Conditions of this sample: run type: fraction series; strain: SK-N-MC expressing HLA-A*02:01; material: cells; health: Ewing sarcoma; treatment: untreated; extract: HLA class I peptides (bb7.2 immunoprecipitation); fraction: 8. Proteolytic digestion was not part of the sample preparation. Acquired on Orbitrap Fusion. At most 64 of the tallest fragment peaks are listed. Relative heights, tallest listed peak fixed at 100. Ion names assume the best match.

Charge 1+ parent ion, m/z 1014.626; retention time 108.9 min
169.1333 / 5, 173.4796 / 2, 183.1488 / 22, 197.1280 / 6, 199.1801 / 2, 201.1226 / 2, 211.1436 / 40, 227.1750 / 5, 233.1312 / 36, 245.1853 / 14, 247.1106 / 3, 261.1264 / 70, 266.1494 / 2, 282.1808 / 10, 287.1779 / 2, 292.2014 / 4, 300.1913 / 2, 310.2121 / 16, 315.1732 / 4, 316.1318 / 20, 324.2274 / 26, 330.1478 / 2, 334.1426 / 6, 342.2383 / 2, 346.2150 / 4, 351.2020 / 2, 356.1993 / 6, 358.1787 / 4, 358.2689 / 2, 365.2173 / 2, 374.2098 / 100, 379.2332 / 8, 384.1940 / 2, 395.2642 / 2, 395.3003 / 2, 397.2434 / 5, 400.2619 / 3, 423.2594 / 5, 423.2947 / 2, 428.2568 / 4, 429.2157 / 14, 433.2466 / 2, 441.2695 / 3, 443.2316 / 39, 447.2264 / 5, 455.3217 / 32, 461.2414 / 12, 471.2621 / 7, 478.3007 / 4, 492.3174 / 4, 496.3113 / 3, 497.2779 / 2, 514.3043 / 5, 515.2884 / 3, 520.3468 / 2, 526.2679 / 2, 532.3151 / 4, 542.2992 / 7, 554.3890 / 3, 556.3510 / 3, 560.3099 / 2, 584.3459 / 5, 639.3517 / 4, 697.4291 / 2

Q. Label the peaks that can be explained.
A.
245.1853	y2
358.2689	y3
455.3217	y4
554.3890	y5
261.1264	b2
374.2098	b3
461.2414	b4
560.3099	b5
227.1750	y2-H2O
197.1280	b2-CH4SO
310.2121	b3-CH4SO
397.2434	b4-CH4SO
443.2316	b4-H2O
496.3113	b5-CH4SO
542.2992	b5-H2O
639.3517	b6-H2O
233.1312	a2
346.2150	a3
433.2466	a4
532.3151	a5
183.1488	int(PL-CO)
201.1226	int(LS)
211.1436	int(PL)
282.1808	int(LSV-H2O)
300.1913	int(LSV)
324.2274	int(PLL)
423.2947	int(VPLL)

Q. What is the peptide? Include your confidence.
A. M[Oxidation]LLSVPLLL (99%)

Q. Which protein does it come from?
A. Calreticulin (CALR, P27797), residues 1 to 9.

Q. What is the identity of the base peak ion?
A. The identity of the m/z 374.2098 peak is b3: the first 3 residues (MLL), charge 1+.

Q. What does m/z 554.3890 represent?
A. Identity of m/z 554.3890: y5 - the last 5 residues (VPLLL), charge 1+.